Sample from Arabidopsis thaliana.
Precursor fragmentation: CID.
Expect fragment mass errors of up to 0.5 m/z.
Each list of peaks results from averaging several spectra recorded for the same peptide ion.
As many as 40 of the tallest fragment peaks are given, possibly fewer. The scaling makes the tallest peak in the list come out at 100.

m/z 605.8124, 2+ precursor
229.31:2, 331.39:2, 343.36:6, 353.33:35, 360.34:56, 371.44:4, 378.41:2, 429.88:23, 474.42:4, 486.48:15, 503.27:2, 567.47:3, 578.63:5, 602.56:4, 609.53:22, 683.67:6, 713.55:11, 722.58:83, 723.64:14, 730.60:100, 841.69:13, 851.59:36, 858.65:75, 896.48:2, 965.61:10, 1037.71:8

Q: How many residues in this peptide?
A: Number of residues: 11.

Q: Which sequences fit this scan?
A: E[Glu->pyro-Glu]GAIQQLENAR 99%

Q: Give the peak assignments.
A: 360.34 y3, 602.56 y5, 730.60 y6, 858.65 y7, 429.88 y7++, 486.48 y8++, 353.33 b4, 609.53 b6, 722.58 b7, 851.59 b8, 965.61 b9, 229.31 y2-NH3, 343.36 y3-NH3, 713.55 y6-NH3, 841.69 y7-NH3, 723.64 b7 iso1

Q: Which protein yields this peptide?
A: ATP synthase subunit b, chloroplastic (atpF, P56759), residues 72 to 82.

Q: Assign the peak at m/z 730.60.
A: The peak at m/z 730.60 is y6: the last 6 residues (QLENAR), charge 1+.

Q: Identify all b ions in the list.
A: b4, b6, b7, b8 and b9.

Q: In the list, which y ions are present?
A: y3, y5, y6, y7 and y8.